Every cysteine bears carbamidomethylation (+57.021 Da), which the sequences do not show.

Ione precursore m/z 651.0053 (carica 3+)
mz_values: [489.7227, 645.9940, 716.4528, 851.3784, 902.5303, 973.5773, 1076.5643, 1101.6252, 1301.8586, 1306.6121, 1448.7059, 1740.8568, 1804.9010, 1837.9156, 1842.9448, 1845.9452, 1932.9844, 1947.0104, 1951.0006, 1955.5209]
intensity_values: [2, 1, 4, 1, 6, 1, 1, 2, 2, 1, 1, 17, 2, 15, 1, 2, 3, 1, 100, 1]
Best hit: IHNQNNEQAWK[hydroxyisobutyryl]EILK, probability 35% / other, probability 65%
Precursor neutral mass: 1949.994 Da
Peak identities: y5 at 716.4528, y6 at 902.5303, y7 at 973.5773, y8 at 1101.6252, y14 at 1837.9156, b8++ at 489.7227, b14 at 1804.9010, p at 1951.0006

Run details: Taxonomy: Mus musculus. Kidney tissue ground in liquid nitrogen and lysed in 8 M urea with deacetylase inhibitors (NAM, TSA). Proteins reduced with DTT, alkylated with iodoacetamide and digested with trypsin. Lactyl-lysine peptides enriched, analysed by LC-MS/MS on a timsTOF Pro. Recorded for this sample: material: kidney. The proteins underwent trypsin digestion. Mass spectrometer: timsTOF Pro. Processing: isotope clusters collapsed and converted to charge 1; other peaks left as measured.